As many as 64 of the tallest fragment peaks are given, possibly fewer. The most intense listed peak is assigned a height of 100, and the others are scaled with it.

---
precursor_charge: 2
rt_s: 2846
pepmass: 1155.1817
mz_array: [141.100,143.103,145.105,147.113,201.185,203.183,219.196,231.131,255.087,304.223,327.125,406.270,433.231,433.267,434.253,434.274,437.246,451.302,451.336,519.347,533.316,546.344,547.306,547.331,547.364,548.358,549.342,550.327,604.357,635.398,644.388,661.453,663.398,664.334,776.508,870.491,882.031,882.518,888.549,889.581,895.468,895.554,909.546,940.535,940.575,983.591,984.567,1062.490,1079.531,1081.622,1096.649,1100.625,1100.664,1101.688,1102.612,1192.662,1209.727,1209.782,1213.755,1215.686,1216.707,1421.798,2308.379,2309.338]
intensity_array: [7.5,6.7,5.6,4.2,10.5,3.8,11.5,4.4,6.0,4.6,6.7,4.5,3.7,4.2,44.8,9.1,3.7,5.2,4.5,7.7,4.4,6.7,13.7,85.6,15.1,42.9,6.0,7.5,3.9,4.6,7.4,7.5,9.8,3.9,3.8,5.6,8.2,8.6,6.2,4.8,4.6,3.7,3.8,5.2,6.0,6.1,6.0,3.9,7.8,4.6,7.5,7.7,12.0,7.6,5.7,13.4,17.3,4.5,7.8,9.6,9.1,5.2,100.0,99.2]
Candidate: (itraq8)-EIPPELILPDNILPK(itraq8)
ID confidence: 99%
Chemical formula: C94[13C]14H181N23[15N]2O29 | Bonds covered: 8 of 14 | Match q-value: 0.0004 | From protein: Gamma carbonic anhydrase 1 (Ahy_B06g086132, A0A444YWV3) | Location: 251-265 | Species: Arachis hypogaea | Neutral mass: 2308.349 Da | Residues the ladder does not order: P4-E5, P9-D10, N11-I12, L13-K15
Assignments: b2 547.33, b1 434.25, b8 1209.73, y7 1100.66, y13^2 882.03, y8 1213.76, a2 519.35, y3 661.45, b7 1096.65, b3 644.39, b5 870.49, b10 1421.80

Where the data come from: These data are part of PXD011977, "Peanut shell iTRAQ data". The sample was obtained from Arachis hypogaea. The sample: run type: fraction series; material: shell; extract: high-pH reversed-phase peptide fraction; itraq channels: mixed treatment conditions. The peptides come from proteins digested with trypsin. Instrument | TripleTOF 5600.